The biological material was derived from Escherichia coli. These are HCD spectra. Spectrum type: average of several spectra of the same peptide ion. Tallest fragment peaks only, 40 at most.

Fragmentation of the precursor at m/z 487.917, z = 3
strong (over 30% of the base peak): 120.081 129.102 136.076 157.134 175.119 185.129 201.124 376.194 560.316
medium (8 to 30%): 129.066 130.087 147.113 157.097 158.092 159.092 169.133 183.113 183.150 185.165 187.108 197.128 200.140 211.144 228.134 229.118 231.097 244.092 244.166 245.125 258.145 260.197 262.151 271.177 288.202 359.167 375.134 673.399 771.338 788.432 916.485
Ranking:
#1 LATEMGADLAINSR - 99%
Elemental formula: C60H104N18O22S
Theoretical neutral mass: 1460.7293 Da
Matched intensity: 56%
Backbone bonds with an ion: 8 of 13
Residues the ladder does not order: L1-A2, T3-M5, G6-A7, A10-I11
Annotation: y5 560.316, y1 175.119, y3 376.194, a2 157.134, b2 185.129, internal DL-CO 201.124, y6 673.399, y3-NH3 359.167, internal TE 231.097, internal DL 229.118, internal MGAD 375.134, y1-NH3 158.092, b8-H2O 771.338, y7 788.432, y2 262.151, internal GA 129.066, internal GAD 244.092, y9 916.485, internal IN-CO 200.140, internal IN 228.134, y2-NH3 245.125